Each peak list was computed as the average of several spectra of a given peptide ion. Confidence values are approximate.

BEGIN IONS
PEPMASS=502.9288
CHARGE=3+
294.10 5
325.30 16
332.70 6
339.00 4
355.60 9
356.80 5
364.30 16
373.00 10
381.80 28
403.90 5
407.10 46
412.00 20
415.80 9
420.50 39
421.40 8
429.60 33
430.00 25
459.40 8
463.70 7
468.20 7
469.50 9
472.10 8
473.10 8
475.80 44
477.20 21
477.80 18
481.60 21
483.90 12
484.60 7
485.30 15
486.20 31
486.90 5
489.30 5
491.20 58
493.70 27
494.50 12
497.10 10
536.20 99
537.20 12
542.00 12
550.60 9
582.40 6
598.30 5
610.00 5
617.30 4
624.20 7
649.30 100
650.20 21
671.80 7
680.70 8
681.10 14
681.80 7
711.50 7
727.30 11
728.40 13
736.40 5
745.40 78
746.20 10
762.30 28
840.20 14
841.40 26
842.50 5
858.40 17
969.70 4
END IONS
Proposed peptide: QKTEEELLEIM(+15.99)K
Est. probability: 99%
Calculated monoisotopic mass: 1505.7647 Da
From protein: Liver carboxylesterase 1F (Ces1f, Q64573)
Order not fixed by the main ion series: Q1-E6, M11-K12
Peak annotations: 294.10 is y2 | 325.30 is y5^2+ | 364.30 is b6-18^2+ | 381.80 is y6^2+ | 407.10 is y3 | 429.60 is b7^2+ | 477.20 is b8-18^2+ | 486.20 is b8^2+ | 497.10 is parent-18^3+ | 536.20 is y4 | 537.20 is y4 iso1 | 550.60 is b9^2+ | 649.30 is y5 | 650.20 is y5 iso1 | 681.10 is b11^2+ or y11-18^2+ | 727.30 is b6-18 | 745.40 is b6 | 762.30 is y6 | 858.40 is b7

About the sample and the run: Sample from Rattus norvegicus. The data were collected using CID fragmentation. Fragment tolerance: 0.5 m/z.